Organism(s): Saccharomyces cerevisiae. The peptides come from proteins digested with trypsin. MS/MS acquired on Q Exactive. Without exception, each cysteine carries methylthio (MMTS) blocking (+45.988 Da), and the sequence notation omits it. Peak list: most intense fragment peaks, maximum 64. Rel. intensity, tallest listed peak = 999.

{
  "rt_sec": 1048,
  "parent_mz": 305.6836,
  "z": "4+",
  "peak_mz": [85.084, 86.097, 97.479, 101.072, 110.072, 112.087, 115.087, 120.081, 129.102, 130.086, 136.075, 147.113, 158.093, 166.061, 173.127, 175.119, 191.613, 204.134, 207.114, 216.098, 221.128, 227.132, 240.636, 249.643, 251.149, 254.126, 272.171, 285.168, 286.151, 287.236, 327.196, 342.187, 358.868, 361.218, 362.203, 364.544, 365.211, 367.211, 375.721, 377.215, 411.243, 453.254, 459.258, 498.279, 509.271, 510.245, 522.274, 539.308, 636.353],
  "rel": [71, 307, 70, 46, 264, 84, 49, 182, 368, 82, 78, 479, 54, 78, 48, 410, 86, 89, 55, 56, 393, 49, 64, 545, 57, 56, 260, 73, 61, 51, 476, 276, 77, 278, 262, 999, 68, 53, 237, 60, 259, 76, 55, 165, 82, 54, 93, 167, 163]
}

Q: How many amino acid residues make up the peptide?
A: Its length is 10 residues.

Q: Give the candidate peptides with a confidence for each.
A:
1) KNRAPPQRPR - firm, 99%

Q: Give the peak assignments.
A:
175.12,y1 +R
272.17,y2 +P
327.20,y5^2 +PQR
375.72,y6^2 +P
411.24,y7^2 +A
364.54,y9^3 +NR
158.09,y1-17
539.31,y4-17
636.35,y5-17
367.21,y6-17^2
191.61,b3-17^2
453.25,b4-17
227.13,b4-17^2
342.19,int NRA
101.07,immonium Q
112.09,immonium R-17

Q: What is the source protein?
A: Small ribosomal subunit protein eS26A (RPS26A, P39938), residues 93 to 102; the same sequence is also encoded elsewhere (other genes: 1).

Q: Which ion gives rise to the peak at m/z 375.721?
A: Identity of m/z 375.721: y6^2 - the last 6 residues (PPQRPR), charge 2+.

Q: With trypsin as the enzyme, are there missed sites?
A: 2 found, after K1 and R3.

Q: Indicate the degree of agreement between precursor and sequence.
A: Expected m/z 305.6837; deviation -0.4 ppm.